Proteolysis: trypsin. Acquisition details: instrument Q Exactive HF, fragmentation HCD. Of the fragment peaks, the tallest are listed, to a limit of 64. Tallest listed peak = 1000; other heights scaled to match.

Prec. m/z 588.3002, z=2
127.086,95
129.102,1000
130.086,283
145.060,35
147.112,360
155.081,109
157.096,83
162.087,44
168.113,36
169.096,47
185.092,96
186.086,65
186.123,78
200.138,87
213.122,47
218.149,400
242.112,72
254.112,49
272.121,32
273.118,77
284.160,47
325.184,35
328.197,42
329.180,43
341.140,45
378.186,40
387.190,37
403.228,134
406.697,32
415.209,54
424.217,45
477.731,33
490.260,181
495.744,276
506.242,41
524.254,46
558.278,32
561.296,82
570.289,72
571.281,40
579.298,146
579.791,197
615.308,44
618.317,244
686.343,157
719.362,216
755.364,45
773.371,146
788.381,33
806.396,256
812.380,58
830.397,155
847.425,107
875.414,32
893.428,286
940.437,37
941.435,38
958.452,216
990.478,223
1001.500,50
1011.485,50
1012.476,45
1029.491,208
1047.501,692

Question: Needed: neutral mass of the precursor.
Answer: 1174.586 Da, the result of (m/z minus 1.00728) times 2.

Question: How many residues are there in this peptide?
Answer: Residues: 13.

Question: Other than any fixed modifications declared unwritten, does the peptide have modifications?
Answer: No modifications to list.

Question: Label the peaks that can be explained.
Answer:
y1: 147.11
y2: 218.15
y4: 403.23
y5: 490.26
y6: 561.30
y7: 618.32
y8: 719.36
y9: 806.40
y10: 893.43
y11: 990.48
y11 2+: 495.74
y12: 1047.50
y12 2+: 524.25
b2: 186.12
b7: 615.31
b8: 686.34
b9: 773.37
b9 2+: 387.19
b10: 830.40
b11: 958.45
b12: 1029.49
y1-H2O: 129.10
y1-NH3: 130.09
y2-H2O: 200.14
y3-H2O: 328.20
y3-NH3: 329.18
y9-H2O: 788.38
y10-H2O: 875.41
b2-H2O: 168.11
b2-NH3: 169.10
b9-H2O: 755.36
b9-H2O 2+: 378.19
b10-H2O: 812.38
b10-H2O 2+: 406.70
b11-H2O: 940.44
b11-NH3: 941.44
b12-H2O: 1011.49
b12-H2O 2+: 506.24
a12: 1001.50
p-H2O 2+: 579.30
p-NH3 2+: 579.79
internal GP-CO: 127.09
internal SG: 145.06
internal GP: 155.08
internal PS-CO: 157.10
internal PS: 185.09
internal GQ: 186.09
internal GPS: 242.11
internal PSS-H2O: 254.11
internal PSS: 272.12
internal SGQ: 273.12

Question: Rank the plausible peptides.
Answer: KGPSSTGASGQAK (near certain)

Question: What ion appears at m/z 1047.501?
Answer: The peak at m/z 1047.501 belongs to y12, i.e. the last 12 residues (GPSSTGASGQAK), charge 1+.